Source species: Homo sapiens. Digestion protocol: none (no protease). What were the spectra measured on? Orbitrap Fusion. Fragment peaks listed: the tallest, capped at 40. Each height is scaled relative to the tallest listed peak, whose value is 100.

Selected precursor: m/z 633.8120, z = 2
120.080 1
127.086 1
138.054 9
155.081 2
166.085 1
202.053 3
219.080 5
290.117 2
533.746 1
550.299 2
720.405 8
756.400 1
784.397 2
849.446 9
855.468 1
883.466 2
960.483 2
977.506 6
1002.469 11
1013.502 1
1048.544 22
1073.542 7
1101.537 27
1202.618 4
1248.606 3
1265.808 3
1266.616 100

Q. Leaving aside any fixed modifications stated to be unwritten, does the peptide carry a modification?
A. Yes, this peptide carries oxidation on M2.

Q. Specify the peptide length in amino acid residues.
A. It contains 11 residues.

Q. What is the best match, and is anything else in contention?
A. AM(ox)AQEGLREVF
Estimated probability: 0.99

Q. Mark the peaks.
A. {"imm F": 120.08, "b_2-64": 155.08, "y_1": 166.09, "b_2": 219.08, "b_3": 290.12, "y_4": 550.30, "y_6": 720.41, "y_7": 849.45, "y_8-17": 960.48, "y_8": 977.51, "b_9": 1002.47, "y_9": 1048.54, "a_10": 1073.54, "b_10": 1101.54, "precursor": 1266.62}

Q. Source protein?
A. Nck-associated protein 1-like (NCKAP1L, P55160), residues 919 to 929.

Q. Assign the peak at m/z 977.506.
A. The ion observed at m/z 977.506 is y_8. It represents the last 8 residues (QEGLREVF), charge 1+.

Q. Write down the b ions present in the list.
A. b2, b3, b9 and b10.